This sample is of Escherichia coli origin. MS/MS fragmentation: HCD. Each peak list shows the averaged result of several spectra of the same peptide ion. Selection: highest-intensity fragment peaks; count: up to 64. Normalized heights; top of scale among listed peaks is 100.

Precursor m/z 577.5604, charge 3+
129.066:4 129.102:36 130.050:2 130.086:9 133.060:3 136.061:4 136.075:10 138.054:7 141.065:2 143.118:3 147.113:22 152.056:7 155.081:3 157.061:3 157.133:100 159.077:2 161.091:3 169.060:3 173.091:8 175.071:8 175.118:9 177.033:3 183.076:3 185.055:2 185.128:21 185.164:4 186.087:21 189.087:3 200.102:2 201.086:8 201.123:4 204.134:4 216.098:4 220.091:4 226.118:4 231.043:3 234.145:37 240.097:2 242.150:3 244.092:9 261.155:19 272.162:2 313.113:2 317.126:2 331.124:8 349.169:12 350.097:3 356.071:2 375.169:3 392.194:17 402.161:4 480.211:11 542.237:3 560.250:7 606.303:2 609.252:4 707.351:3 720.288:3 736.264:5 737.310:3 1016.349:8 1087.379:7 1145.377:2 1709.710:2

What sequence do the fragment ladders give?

Charge 3+ and m/z 577.5604 put the neutral mass of the precursor at 1729.659 Da.

Stepping through the y ions from the C-terminus, beginning from water plus a proton (19.018):
y1 147.113: +128.095 = K
y2 234.145: +87.032 = S
y3 349.169: +115.024 = D
y4 480.211: +131.042 = M
y5 609.252: +129.041 = E
y6 737.310: +128.058 = Q
y7 1145.377: +408.067 = C(+305.07)
Interval from the last y ion to the full peptide (MH+): 585.29 = a stretch that the mass alone does not identify

b ladder, read from the N-terminal end, beginning with a proton (1.007):
b2 185.128: +184.121 = a gap (could be A + L/I, in either order)
b3 272.162: +87.034 = S

Between the cleavages of b 272.162 and y 1145.377, by the precursor mass: 314.13 = a gap (could be Q + W, in either order)

Reading, N- to C-terminus: {184.121}S{314.13}C[Glutathione]QEMDSK (unresolved stretches are given as masses).

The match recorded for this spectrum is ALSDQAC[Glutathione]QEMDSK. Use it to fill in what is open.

Gap 184.121 -> AL (184.121)
Gap 314.13 -> DQA (314.123)
Whole peptide: calculated 1729.659 Da, measured 1729.659.

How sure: very strong, 99%
Annotation: y1-H2O = 129.102, y1-NH3 = 130.086, y1 = 147.113, a2 = 157.133, b2 = 185.128, internal-QA = 200.102, internal-LS = 201.123, internal-DQ-CO = 216.098, y2 = 234.145, internal-DQ = 244.092, b3 = 272.162, internal-SDQ-H2O = 313.113, internal-SDQ = 331.124, y3 = 349.169, internal-SDQA = 402.161, y4 = 480.211, y5 = 609.252, y6-NH3 = 720.288, y6 = 737.310, y7 = 1145.377